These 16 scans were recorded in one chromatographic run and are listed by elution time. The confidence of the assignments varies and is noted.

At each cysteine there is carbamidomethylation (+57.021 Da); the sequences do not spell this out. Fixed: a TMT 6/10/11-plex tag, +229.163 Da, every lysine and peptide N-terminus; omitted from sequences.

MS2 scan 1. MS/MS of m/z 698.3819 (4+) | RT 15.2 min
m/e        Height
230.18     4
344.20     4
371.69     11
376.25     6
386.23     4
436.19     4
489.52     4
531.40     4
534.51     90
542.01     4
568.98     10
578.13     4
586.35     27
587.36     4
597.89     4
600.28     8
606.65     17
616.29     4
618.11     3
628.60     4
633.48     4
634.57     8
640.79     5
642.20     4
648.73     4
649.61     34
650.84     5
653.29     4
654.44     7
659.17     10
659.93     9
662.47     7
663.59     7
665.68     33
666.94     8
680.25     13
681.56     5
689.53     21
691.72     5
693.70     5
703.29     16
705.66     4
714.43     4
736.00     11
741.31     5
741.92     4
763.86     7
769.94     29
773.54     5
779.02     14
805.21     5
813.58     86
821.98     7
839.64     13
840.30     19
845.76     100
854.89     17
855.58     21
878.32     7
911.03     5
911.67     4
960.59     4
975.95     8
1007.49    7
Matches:
* RPNKQEESES(ph)PVERPLK [fairly high]
Modifications: phosphorylation on S10
Precursor mass error: -2.2 ppm
Bond coverage: 11 of 16
Protein: SRSF protein kinase 1 (SRPK1, Q96SB4)
Residues: 302-318
Precursor neutral mass: 2789.498 Da
Identified fragments:
mz,ion
376.25,y(1)
489.52,y(2)
586.35,y(3)
371.69,y(4)++
534.51,y(7)++
854.89,y(12)++
386.23,b(1)
606.65,b(6)++
714.43,b(8)++
779.02,b(9)++
960.59,b(12)++
736.00,b(14)+++
568.98,y(8)-H3PO4++
633.48,y(9)-H3PO4++
813.58,b(10)-H3PO4++
911.67,b(12)-H3PO4++
975.95,b(13)-H3PO4++
703.29,b(14)-H3PO4+++
769.94,b(9)-H2O++ or y(16)-H3PO4+++
587.36,y(3) 13C

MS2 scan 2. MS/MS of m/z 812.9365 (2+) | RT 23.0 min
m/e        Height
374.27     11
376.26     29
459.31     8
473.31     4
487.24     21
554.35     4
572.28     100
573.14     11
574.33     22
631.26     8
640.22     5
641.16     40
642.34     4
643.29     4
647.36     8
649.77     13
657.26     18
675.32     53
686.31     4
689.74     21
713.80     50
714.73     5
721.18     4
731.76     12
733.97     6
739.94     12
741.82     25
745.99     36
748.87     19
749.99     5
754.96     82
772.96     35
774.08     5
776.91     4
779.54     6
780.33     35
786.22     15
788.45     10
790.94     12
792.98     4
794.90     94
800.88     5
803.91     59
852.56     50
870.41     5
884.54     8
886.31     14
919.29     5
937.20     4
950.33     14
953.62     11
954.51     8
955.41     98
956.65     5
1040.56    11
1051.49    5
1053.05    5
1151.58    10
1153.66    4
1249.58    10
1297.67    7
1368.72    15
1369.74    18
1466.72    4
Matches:
* GSISTPNS(ph)PVK [high]
Modifications: phosphorylation on S8
Precursor mass error: -3.3 ppm
Bond coverage: 7 of 10
Protein: Tetratricopeptide repeat protein 28 (TTC28, Q96AY4)
Residues: 2101-2111
Precursor neutral mass: 1623.858 Da
Identified fragments:
mz,ion
376.26,y(1)
572.28,y(3)
950.33,y(6)
1051.49,y(7)
374.27,b(2)
487.24,b(3)
574.33,b(4)
675.32,b(5)
886.31,b(7)
1249.58,b(10)
554.35,y(3)-H2O
641.16,y(4)-H3PO4
721.18,y(4)-H2O
852.56,y(6)-H3PO4
953.62,y(7)-H3PO4
1040.56,y(8)-H3PO4
1153.66,y(9)-H3PO4
657.26,b(5)-H2O
955.41,b(8)-H3PO4
1151.58,b(10)-H3PO4
459.31,a(3)
647.36,a(5)
803.91,precursor-H2O++
573.14,y(3) 13C
642.34,y(4)-H3PO4 13C
954.51,y(7)-H3PO4 13C

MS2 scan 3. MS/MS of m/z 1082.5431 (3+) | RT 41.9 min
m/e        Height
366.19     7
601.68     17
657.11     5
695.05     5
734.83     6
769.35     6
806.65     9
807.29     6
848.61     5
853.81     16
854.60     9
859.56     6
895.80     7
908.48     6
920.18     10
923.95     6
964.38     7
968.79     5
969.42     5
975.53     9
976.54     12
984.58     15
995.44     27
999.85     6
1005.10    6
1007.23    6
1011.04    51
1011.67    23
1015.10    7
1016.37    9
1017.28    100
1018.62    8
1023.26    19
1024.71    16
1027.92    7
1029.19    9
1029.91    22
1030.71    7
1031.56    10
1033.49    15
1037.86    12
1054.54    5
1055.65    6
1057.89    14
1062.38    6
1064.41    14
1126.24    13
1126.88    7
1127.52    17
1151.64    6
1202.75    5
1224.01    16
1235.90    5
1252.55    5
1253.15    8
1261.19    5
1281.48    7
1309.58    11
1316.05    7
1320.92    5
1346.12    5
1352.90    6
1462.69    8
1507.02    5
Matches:
* VNPHKVS(ph)PAS(ph)SVDSNIPSSQGYK [medium]
* VNPHKVS(ph)PASS(ph)VDSNIPSSQGYK [very low]
The doubt is over which residue is modified.
Protein: AF4/FMR2 family member 4 (AFF4, Q9UHB7)
Residues: 481-503
Precursor neutral mass: 3244.607 Da
Identified fragments for the leading candidate:
mz,ion
995.44,y(7)
1309.58,y(10)
1126.24,b(16)++
1057.89,y(18)-H3PO4++
1202.75,b(7)-H3PO4
769.35,b(10)-H3PO4++
920.18,b(13)-H3PO4++

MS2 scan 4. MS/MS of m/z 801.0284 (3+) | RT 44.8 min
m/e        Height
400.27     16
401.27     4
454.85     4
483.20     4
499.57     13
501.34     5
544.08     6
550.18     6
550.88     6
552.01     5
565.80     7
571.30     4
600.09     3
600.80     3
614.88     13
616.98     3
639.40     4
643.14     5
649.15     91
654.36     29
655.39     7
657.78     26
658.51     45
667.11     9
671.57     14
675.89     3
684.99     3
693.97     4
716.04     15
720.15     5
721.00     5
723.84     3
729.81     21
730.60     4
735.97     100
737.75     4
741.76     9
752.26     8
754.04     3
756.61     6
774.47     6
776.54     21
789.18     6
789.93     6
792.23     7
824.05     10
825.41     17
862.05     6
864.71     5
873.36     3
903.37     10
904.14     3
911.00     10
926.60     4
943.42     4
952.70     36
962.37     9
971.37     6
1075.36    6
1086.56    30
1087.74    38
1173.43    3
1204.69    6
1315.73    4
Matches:
* GGLNT(ph)PLHESDFSGVT(ph)PQR [high]
Modifications: phosphorylation on T5 and phosphorylation on T16
Precursor mass error: -3.4 ppm
Bond coverage: 8 of 18
Protein: Cell division cycle 5-like protein (CDC5L, Q99459)
Residues: 381-399
Precursor neutral mass: 2400.063 Da
Identified fragments:
mz,ion
400.27,y(3)
971.37,y(8)
1086.56,y(9)
1173.43,y(10)
825.41,y(14)++
571.30,b(4)
752.26,b(5)
962.37,b(7)
614.88,b(9)++
1315.73,b(10)
658.51,b(10)++
716.04,b(11)++
911.00,b(15)++
483.20,y(4)-H3PO4
639.40,y(6)-H3PO4
873.36,y(8)-H3PO4
1075.36,y(10)-H3PO4
671.57,y(12)-H3PO4++
654.36,b(5)-H3PO4
501.34,b(8)-H3PO4++
565.80,b(9)-H3PO4++
667.11,b(11)-H3PO4++
862.05,b(15)-H3PO4++
952.70,b(16)-H3PO4++
649.15,y(16)+++ or b(10)-H2O++
776.54,y(14)-H3PO4++ or y(13)++
824.05,b(13)-H2O++ or y(7)
401.27,y(3) 13C
655.39,b(5)-H3PO4 13C

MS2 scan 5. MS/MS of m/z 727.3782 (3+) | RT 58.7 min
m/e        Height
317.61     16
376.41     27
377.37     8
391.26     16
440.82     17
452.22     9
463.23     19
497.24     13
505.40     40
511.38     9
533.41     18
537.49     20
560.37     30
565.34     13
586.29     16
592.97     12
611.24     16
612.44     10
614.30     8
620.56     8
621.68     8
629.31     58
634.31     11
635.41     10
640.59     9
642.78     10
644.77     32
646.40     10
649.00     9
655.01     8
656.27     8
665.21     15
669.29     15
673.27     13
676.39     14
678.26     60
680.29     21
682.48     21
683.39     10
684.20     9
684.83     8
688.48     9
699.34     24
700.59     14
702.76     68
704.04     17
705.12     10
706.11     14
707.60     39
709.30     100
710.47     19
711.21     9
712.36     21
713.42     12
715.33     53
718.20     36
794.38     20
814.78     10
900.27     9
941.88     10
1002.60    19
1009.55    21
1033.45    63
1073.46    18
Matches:
* APVHFVEPLS(ph)PTGVAGHR [fairly high]
Modifications: phosphorylation on S10
Precursor mass error: -0.7 ppm
Bond coverage: 5 of 17
Protein: Calmodulin-regulated spectrin-associated protein 1 (CAMSAP1, Q5T5Y3)
Residues: 1071-1088
Precursor neutral mass: 2179.113 Da
Identified fragments:
mz,ion
794.38,y(8)
586.29,y(11)++
497.24,b(3)
634.31,b(4)
440.82,b(6)++
1009.55,b(7)
505.40,b(7)++
644.77,b(10)-H3PO4++
684.83,b(10)-H2O++
391.26,b(5)++ or y(11)+++
537.49,y(11)-H3PO4++ or y(10)++

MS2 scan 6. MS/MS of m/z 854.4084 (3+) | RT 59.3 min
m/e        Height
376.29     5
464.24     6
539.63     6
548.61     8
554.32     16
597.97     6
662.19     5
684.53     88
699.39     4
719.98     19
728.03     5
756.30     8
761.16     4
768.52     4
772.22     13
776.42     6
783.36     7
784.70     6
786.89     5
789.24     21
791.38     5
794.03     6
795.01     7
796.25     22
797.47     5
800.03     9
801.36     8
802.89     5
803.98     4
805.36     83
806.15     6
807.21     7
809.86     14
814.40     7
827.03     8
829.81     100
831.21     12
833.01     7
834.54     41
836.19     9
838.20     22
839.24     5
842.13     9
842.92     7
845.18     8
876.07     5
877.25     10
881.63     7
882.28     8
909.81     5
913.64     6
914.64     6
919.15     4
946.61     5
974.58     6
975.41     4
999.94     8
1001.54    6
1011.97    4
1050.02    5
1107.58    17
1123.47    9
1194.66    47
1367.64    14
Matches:
* QLSSTS(ph)PLAPYPTSQMVSSDR [low]
* QLS(ph)STSPLAPYPTSQMVSSDR [very low]
* QLSS(ph)TSPLAPYPTSQMVSSDR [very low]
* QLSST(ph)SPLAPYPTSQMVSSDR [very low]
The doubt is over which residue is modified.
Protein: CREB-regulated transcription coactivator 3 (CRTC3, Q6UUV7)
Residues: 408-428
Precursor neutral mass: 2560.203 Da
Identified fragments for the leading candidate:
mz,ion
464.24,y(4)
1107.58,y(10)
554.32,y(10)++
1367.64,y(12)
684.53,y(12)++
719.98,y(13)++
913.64,b(6)
1123.47,b(8)
1194.66,b(9)
827.03,b(13)++
805.36,y(7)-NH3

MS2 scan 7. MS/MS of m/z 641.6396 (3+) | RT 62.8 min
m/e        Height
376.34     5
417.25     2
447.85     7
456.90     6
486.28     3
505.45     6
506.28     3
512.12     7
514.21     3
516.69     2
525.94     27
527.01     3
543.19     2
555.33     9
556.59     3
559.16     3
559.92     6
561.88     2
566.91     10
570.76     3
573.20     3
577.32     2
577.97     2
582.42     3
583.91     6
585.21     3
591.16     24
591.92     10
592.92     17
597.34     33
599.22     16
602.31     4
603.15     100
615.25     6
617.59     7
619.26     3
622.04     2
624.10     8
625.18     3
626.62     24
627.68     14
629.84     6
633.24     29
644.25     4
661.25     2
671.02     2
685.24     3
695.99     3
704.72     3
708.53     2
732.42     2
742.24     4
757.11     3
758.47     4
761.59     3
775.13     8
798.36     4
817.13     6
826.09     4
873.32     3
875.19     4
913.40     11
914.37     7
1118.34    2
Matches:
* MGPLGLDHMASS(ph)IER [low]
* MGPLGLDHMAS(ph)SIER [low]
The doubt is over which residue is modified.
Protein: Heterogeneous nuclear ribonucleoprotein M (HNRNPM, P52272)
Residues: 457-471
Precursor neutral mass: 1921.897 Da
Identified fragments for the leading candidate:
mz,ion
417.25,y(3)
742.24,y(6)
873.32,y(7)
798.36,b(6)
913.40,b(7)
525.94,b(8)++
591.16,b(9)++
626.62,b(10)++
486.28,y(4)-H3PO4
573.20,y(5)-H3PO4
644.25,y(6)-H3PO4
599.22,y(11)-H3PO4++
761.59,b(13)-H3PO4++
826.09,b(14)-H3PO4++
914.37,b(7) 13C

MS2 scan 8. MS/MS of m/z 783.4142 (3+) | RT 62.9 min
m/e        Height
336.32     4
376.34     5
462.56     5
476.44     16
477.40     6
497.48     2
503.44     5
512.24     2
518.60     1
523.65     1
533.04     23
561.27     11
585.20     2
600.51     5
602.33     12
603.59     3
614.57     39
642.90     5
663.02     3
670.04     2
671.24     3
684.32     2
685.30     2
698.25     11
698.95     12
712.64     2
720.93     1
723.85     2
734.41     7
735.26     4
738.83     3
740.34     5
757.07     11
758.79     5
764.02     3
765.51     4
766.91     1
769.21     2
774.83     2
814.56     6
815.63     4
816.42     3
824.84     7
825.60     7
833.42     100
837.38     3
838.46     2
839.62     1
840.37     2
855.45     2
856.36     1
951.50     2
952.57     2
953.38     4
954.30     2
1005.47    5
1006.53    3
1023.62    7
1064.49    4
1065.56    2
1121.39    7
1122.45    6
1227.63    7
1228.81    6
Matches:
* LTIQEHLYPAPSS(ph)PEK [high]
Modifications: phosphorylation on S13
Precursor mass error: -1.0 ppm
Bond coverage: 9 of 15
Protein: Protein FAM171A1 (FAM171A1, Q5VUB5)
Residues: 513-528
Precursor neutral mass: 2347.221 Da
Identified fragments:
mz,ion
376.34,y(1)
602.33,y(3)
953.38,y(6)
1121.39,y(8)
561.27,y(8)++
642.90,y(9)++
685.30,b(4)
814.56,b(5)
951.50,b(6)
476.44,b(6)++
1064.49,b(7)
533.04,b(7)++
1227.63,b(8)
614.57,b(8)++
663.02,b(9)++
698.25,b(10)++
671.24,y(4)-H3PO4
336.32,y(4)-H3PO4++
855.45,y(6)-H3PO4
1023.62,y(8)-H3PO4
824.84,b(13)-H3PO4++
954.30,y(6) 13C
1065.56,b(7) 13C
1122.45,y(8) 13C
1228.81,b(8) 13C

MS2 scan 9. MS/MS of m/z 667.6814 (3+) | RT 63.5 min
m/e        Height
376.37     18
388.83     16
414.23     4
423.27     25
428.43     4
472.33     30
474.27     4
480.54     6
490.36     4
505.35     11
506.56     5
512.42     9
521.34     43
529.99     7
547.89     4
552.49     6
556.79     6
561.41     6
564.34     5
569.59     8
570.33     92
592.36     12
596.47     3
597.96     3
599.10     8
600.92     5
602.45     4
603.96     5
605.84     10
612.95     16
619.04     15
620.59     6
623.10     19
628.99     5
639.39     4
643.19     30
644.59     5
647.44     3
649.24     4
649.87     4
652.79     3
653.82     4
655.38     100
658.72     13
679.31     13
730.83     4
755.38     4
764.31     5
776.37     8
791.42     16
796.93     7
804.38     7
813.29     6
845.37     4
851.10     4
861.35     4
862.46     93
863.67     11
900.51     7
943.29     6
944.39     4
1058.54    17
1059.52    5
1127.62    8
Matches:
* FT(ph)RTQVPGGMPGSK [low]
* FTRT(ph)QVPGGMPGSK [very low]
The doubt is over which residue is modified.
Precursor neutral mass: 2000.022 Da
Identified fragments for the leading candidate:
mz,ion
376.37,y(1)
862.46,y(7)
1058.54,y(9)
472.33,b(5)++
570.33,b(7)++
521.34,b(7)-H3PO4++
1059.52,y(9) 13C

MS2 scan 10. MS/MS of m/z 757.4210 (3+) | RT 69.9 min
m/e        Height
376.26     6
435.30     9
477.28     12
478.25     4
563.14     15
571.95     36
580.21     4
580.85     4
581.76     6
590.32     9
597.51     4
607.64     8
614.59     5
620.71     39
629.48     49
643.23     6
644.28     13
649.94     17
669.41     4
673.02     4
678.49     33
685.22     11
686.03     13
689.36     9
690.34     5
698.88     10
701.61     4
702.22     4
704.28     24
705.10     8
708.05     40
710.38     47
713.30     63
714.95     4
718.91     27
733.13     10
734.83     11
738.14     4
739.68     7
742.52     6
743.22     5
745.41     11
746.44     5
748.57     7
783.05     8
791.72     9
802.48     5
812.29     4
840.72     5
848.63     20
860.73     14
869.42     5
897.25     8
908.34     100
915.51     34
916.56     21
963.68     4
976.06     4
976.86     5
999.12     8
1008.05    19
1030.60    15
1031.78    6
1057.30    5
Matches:
* S(ph)TSRDRLDDIIVLTK [low]
* STS(ph)RDRLDDIIVLTK [very low]
* ST(ph)SRDRLDDIIVLTK [very low]
The doubt is over which residue is modified.
Protein: LysM and putative peptidoglycan-binding domain-containing protein 3 (LYSMD3, Q7Z3D4)
Residues: 53-67
Precursor neutral mass: 2269.241 Da
Identified fragments for the leading candidate:
mz,ion
376.26,y(1)
477.28,y(2)
590.32,y(3)
689.36,y(4)
802.48,y(5)
915.51,y(6)
1030.60,y(7)
708.05,y(10)++
563.14,b(7)++
620.71,b(8)++
678.49,b(9)++
734.83,b(10)++
643.23,b(4)-H3PO4
571.95,b(8)-H3PO4++
629.48,b(9)-H3PO4++
686.03,b(10)-H3PO4++
742.52,b(11)-H3PO4++
848.63,b(13)-H3PO4++
791.72,b(11)++ or b(12)-H3PO4++
478.25,y(2) 13C
690.34,y(4) 13C
916.56,y(6) 13C
1031.78,y(7) 13C

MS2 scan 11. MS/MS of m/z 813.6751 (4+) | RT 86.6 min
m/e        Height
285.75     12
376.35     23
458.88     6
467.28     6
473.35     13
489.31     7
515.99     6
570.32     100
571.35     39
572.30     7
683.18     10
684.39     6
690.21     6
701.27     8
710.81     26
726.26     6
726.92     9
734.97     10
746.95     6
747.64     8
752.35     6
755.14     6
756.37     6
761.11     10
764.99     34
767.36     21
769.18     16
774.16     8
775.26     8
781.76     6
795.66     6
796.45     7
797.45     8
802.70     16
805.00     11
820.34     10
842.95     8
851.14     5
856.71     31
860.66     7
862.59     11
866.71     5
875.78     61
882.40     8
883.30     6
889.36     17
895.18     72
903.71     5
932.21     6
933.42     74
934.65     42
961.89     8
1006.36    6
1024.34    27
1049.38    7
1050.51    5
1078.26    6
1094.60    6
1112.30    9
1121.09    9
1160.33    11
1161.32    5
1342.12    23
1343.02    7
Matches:
* ATSTTELPPEYLTS(ph)PLSQQSQLPPK [medium]
* ATSTTELPPEYLTSPLSQQS(ph)QLPPK [very low]
* ATSTTELPPEYLTSPLS(ph)QQSQLPPK [very low]
The doubt is over which residue is modified.
Protein: Hepatocyte growth factor-regulated tyrosine kinase substrate (HGS, O14964)
Residues: 227-251
Precursor neutral mass: 3250.671 Da
Identified fragments for the leading candidate:
mz,ion
376.35,y(1)
473.35,y(2)
570.32,y(3)
285.75,y(3)++
683.18,y(4)
860.66,y(13)++
1160.33,y(18)++
489.31,b(3)
820.34,b(6)
933.42,b(7)
767.36,b(12)++
1049.38,b(17)++
1342.12,b(22)++
761.11,y(12)-H3PO4++
571.35,y(3) 13C

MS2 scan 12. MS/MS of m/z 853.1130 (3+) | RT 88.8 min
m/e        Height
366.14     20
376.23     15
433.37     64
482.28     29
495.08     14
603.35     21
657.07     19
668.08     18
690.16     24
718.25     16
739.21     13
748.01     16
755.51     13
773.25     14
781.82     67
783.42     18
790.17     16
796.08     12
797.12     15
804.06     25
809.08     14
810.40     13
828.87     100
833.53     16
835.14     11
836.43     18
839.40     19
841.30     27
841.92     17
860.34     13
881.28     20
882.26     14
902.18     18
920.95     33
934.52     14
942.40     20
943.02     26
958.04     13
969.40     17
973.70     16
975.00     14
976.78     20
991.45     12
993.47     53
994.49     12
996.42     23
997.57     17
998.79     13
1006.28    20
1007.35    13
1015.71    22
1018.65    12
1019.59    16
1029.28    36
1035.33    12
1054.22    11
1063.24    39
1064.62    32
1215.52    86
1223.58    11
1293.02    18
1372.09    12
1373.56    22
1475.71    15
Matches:
* SVLTS(ph)PVANGVNLDYDGLGK [medium]
* SVLT(ph)SPVANGVNLDYDGLGK [very low]
* S(ph)VLTSPVANGVNLDYDGLGK [very low]
The doubt is over which residue is modified.
Protein: Lysine-specific demethylase 2A (KDM2A, Q9Y2K7)
Residues: 390-409
Precursor neutral mass: 2556.317 Da
Identified fragments for the leading candidate:
mz,ion
376.23,y(1)
433.37,y(2)
603.35,y(4)
718.25,y(5)
996.42,y(7)
1223.58,y(9)
993.47,b(7)
1064.62,b(8)
668.08,b(11)++
781.82,b(13)++
839.40,b(14)++
920.95,b(15)++
1063.24,b(18)++
790.17,b(14)-H3PO4++
1054.22,b(18)-H2O++
881.28,y(6) or y(15)++
994.49,b(7) 13C
997.57,y(7) 13C

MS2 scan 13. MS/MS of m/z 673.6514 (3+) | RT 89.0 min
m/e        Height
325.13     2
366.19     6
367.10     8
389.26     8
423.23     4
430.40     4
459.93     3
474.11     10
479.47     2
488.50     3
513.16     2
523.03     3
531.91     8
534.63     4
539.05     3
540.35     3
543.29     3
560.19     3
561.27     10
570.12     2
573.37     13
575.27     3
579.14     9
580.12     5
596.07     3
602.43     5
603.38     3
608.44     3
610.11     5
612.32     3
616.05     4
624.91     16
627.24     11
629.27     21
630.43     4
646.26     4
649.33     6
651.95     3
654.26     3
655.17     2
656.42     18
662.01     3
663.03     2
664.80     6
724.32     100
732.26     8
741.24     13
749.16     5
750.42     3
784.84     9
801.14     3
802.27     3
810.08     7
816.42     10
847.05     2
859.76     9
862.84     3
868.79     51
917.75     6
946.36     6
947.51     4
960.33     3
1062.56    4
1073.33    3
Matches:
* VLTQMGSPLNPISS(ph)VS(ph) [very low]
* VLTQMGSPLNPIS(ph)S(ph)VS [very low]
* VLTQMGSPLNPIS(ph)SVS(ph) [very low]
* VLTQMGS(ph)PLNPISS(ph)VS [very low]
The doubt is over which residue is modified.
Protein: Mothers against decapentaplegic homolog 5 (SMAD5, Q99717)
Residues: 450-465
Precursor neutral mass: 2017.932 Da
Identified fragments for the leading candidate:
mz,ion
539.05,y(4)
749.16,y(6)
1073.33,y(9)
543.29,b(3)
474.11,b(7)++
579.14,b(9)++
741.24,b(12)++
784.84,b(13)++
1062.56,y(10)-H3PO4
868.79,b(15)-H3PO4++

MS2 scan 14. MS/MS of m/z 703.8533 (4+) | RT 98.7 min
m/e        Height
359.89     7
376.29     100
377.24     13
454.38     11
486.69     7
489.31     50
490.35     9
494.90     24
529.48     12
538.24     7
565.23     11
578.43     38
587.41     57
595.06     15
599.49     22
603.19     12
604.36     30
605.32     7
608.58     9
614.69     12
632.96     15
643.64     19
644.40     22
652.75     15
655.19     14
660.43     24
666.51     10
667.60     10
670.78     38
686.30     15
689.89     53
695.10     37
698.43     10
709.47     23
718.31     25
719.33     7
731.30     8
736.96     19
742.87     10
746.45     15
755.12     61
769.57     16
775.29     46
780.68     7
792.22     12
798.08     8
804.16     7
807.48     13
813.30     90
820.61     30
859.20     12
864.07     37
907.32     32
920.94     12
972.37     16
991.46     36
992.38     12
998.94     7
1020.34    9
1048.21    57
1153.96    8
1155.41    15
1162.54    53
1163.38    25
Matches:
* GY(ph)LTDLNSMIPTHGGDINDIK [low]
* GYLT(ph)DLNSMIPTHGGDINDIK [low]
The doubt is over which residue is modified.
Protein: Pre-mRNA-processing factor 6 (PRPF6, O94906)
Residues: 272-292
Precursor neutral mass: 2811.384 Da
Identified fragments for the leading candidate:
mz,ion
376.29,y(1)
489.31,y(2)
604.36,y(3)
718.31,y(4)
359.89,y(4)++
599.49,y(9)++
698.43,y(11)++
755.12,y(12)++
820.61,y(13)++
864.07,y(14)++
920.94,y(15)++
972.37,b(6)
486.69,b(6)++
709.47,b(10)++
991.46,b(16)++
1048.21,b(17)++
1162.54,b(19)++
1155.41,b(8)-H2O
587.41,b(8)++ or y(3)-NH3
377.24,y(1) 13C
490.35,y(2) 13C
605.32,y(3) 13C
719.33,y(4) 13C

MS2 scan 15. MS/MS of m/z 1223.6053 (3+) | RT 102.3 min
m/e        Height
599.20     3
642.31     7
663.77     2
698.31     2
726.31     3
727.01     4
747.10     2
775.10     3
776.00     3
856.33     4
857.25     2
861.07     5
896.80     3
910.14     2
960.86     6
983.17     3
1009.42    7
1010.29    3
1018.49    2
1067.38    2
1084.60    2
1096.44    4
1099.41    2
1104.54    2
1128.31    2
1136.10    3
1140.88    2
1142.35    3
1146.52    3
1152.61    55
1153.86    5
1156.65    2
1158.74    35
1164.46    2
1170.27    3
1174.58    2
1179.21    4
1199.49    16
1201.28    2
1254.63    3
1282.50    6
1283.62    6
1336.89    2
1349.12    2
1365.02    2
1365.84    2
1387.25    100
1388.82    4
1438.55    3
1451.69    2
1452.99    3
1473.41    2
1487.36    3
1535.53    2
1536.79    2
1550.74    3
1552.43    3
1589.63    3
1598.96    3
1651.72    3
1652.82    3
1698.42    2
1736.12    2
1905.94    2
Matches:
* QLQPASELWS(ph)SDGAAGLVGS(ph)LQEVTIHEK [low]
* QLQPASELWSS(ph)DGAAGLVGS(ph)LQEVTIHEK [very low]
* QLQPAS(ph)ELWSSDGAAGLVGS(ph)LQEVTIHEK [very low]
The doubt is over which residue is modified.
Protein: Anaphase-promoting complex subunit 1 (ANAPC1, Q9H1A4)
Residues: 41-69
Precursor neutral mass: 3667.794 Da
Identified fragments for the leading candidate:
mz,ion
642.31,y(3)
856.33,y(5)
1084.60,y(7)
1009.42,y(17)++
1535.53,y(26)++
599.20,b(3)
1096.44,b(8)
1282.50,b(9)
1651.72,b(12)
726.31,y(11)-H3PO4++
861.07,y(14)-H3PO4++
1438.55,b(11)-H3PO4
857.25,y(5) 13C
1283.62,b(9) 13C
1652.82,b(12) 13C

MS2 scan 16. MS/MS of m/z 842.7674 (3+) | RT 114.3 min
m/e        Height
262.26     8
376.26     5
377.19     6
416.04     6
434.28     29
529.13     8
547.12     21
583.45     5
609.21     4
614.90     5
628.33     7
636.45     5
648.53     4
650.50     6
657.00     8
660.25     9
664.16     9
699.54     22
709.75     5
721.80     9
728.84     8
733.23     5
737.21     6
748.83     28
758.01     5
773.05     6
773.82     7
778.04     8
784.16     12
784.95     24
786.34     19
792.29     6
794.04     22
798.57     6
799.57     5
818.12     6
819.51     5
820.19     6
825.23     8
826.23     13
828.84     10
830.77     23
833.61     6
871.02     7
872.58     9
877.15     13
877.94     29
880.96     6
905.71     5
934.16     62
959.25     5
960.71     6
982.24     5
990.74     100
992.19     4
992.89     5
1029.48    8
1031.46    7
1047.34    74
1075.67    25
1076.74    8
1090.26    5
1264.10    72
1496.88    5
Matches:
* VLS(ph)TSTDLEAAVADALLLGDSR [very low]
* VLSTS(ph)TDLEAAVADALLLGDSR [very low]
* VLSTST(ph)DLEAAVADALLLGDSR [very low]
* VLST(ph)STDLEAAVADALLLGDSR [very low]
The doubt is over which residue is modified.
Precursor neutral mass: 2525.280 Da
Identified fragments for the leading candidate:
mz,ion
262.26,y(2)
377.19,y(3)
434.28,y(4)
547.12,y(5)
660.25,y(6)
636.45,y(13)++
609.21,b(3)
699.54,b(11)++
784.16,b(13)++
877.15,b(15)++
934.16,b(16)++
990.74,b(17)++
1047.34,b(18)++
1075.67,b(19)++
416.04,y(4)-H2O
529.13,y(5)-H2O
650.50,b(11)-H3PO4++
828.84,b(15)-H3PO4++

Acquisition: Biological source: Homo sapiens. The study examines how short (3 h) amino acid withdrawal remodels the phosphoproteome of cytosolic and nuclear fractions of HEK293T cells. Fractionated samples from fed and starved cells were combined by TMT labelling, enriched for phosphopeptides and split into high-pH fractions. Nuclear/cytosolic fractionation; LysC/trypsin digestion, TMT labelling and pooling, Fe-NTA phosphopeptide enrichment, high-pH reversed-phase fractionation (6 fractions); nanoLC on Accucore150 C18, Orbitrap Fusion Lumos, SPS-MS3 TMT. Proteins were subjected to digestion with trypsin. The mass spectrometer used was Orbitrap Fusion Lumos, with CID as the fragmentation method. Fragments were measured at unit resolution, so match them within 0.5 m/z.